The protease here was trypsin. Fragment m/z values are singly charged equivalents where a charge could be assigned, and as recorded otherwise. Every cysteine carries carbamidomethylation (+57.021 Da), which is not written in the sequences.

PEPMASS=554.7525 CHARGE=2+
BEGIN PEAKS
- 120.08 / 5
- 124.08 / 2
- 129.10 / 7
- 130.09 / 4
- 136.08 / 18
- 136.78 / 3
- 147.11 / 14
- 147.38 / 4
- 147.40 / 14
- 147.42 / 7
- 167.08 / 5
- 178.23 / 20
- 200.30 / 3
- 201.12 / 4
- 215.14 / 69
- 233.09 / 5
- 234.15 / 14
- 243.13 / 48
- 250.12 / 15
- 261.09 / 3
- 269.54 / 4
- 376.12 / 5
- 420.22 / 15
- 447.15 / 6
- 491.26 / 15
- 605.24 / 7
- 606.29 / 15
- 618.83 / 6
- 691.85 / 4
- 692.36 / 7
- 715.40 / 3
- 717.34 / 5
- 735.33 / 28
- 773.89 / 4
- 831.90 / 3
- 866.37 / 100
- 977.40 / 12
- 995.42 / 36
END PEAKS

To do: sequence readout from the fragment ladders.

Precursor m/z 554.7525 at 2+ works out to 1107.490 Da neutral mass.

y series read C-terminus first; origin at water plus a proton (19.018):
y1 147.11: +128.09 = K
y2 234.15: +87.04 = S
y3 420.22: +186.07 = W
y4 491.26: +71.04 = A
y5 606.29: +115.03 = D
y6 735.33: +129.04 = E
y7 866.37: +131.04 = M
y8 995.42: +129.05 = E
Last y ion to whole peptide (MH+): 113.08 = L/I

The spectrum matches LEMEDAWSK, whose calculated mass is 1107.491 Da. The masses do not tell L from I, so that choice is not read from the ladders.

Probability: 99%
What each peak is: y1+ at 147.11; y2+ at 234.15; y3+ at 420.22; y4+ at 491.26; y5+ at 606.29; y6+ at 735.33; y7+ at 866.37; y8+ at 995.42; b2+ at 243.13; y1-H2O+ at 129.10; y1-NH3+ at 130.09; y8-H2O+ at 977.40; a2+ at 215.14; internal-MED at 376.12; internal-MEDA at 447.15